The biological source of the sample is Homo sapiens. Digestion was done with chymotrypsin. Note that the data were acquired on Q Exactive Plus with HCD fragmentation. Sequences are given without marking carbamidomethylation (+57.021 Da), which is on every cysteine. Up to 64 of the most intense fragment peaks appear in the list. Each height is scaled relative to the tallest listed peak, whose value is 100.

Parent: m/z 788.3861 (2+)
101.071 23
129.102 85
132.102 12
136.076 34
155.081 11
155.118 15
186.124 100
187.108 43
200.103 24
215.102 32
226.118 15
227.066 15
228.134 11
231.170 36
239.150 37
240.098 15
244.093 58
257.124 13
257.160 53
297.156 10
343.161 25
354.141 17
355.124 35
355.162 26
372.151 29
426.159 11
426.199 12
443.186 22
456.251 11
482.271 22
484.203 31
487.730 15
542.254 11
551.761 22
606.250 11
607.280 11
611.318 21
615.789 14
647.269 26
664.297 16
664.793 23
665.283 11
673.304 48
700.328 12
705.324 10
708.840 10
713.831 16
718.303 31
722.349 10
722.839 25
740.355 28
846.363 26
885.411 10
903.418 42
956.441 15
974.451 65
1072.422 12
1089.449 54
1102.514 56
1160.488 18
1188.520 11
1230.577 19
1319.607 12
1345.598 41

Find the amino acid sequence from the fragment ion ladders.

For the precursor at m/z 788.3861 in charge state 2+, the neutral mass is 1574.758 Da.

y series from the C-terminal end, starting value H2O + H+ (19.018):
y1 132.102: +113.084 = L/I
y2 231.170: +99.068 = V
y? 1319.607: +1088.437 = residues left unassigned
The last y ion falls 256.16 short of MH+, which corresponds to perhaps K + Q (order unknown)

b fragments, read from the N-terminus, starting with one proton (1.007):
b2 186.124: +185.117 = perhaps G + K (order unknown)
b3 257.160: +71.036 = A
b? 482.271: +225.111 = perhaps P + Q (order unknown)
b? 611.318: +129.047 = E
b? 740.355: +129.037 = E
b? 903.418: +163.063 = Y
b? 974.451: +71.033 = A
b? 1102.514: +128.063 = Q
b? 1230.577: +128.063 = Q
b? 1345.598: +115.021 = D
Gap from the last b ion to MH+ - H2O: 212.16 = perhaps L/I + V (order unknown)

So far the sequence reads <185.117>A<225.111>EEYAQQDVL, with masses in place of the unread parts. L stands for leucine or isoleucine, which have the same mass.

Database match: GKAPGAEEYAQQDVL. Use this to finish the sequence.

Gap 185.117 -> GK (185.116)
Gap 225.111 -> PGA (225.111)
Total: 1574.758 Da calculated, 1574.758 Da from the precursor.

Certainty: secure
Fragment matches: b2 at 186.124, b10 at 974.451, internal QD at 244.093, b11 at 1102.514, b3 at 257.160, b13++ at 673.304, internal DV-CO at 187.108, b9 at 903.418, b13 at 1345.598, b3-H2O at 239.150, y2 at 231.170, Imm-Y at 136.076, internal DV at 215.102, internal PGAEE at 484.203, internal QQD at 372.151, b8 at 740.355, internal PGAE at 355.162, internal PGAEEY at 647.269, internal QDV at 343.161, b14++ at 722.839, internal AQ at 200.103, Imm-Q at 101.071, b13-NH3++ at 664.793, internal AQQD at 443.186, b6 at 482.271, b11++ at 551.761, b7 at 611.318, b12 at 1230.577, b14-H2O++ at 713.831, b13-H2O++ at 664.297, internal APG at 226.118, b10-H2O at 956.441, b10++ at 487.730, b12++ at 615.789, internal QQ at 257.124, y1 at 132.102, y12 at 1319.607, internal PG at 155.081, b12-NH3++ at 607.280, b9-H2O at 885.411, b7-H2O++ at 297.156, b8-H2O at 722.349